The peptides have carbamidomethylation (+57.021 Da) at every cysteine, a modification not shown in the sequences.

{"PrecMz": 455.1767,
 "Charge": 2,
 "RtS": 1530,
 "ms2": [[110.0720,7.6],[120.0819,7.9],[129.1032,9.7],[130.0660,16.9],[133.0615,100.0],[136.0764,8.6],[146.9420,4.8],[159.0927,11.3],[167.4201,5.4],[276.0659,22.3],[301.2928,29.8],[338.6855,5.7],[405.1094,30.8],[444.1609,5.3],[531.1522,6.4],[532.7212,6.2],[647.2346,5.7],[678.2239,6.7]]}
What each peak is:
m/z 133.0615: y1
m/z 159.0927: Imm-W
m/z 276.0659: b2
m/z 405.1094: b3
m/z 678.2239: b5
Interpretation: CDEWSVN (0.95)
Mods: only the fixed ones
Molecular formula: C37H52N10O15S
Calculated monoisotopic mass: 908.3334 Da
Error: +5.9 ppm
Bonds covered: 4 of 6
From protein: Serotransferrin (TF, P02787)
Protein positions: 374-380
Taxon: Homo sapiens
Observed mass: 908.339 Da
Termini: one end was not made by the enzyme
Order not shown by the fragments: C1-D2, W4-S5

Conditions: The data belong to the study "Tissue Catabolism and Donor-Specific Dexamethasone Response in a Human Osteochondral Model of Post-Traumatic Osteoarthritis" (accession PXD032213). The sample derives from Homo sapiens. The sample: material: explant culture medium; clinical group: normal (Collins grade 0-1); treatment: no treatment; time: pooled medium days 3-21; medium: low-glucose phenol red-free DMEM. Cleaved with trypsin. Instrument: Q Exactive HF-X (fragmentation by HCD).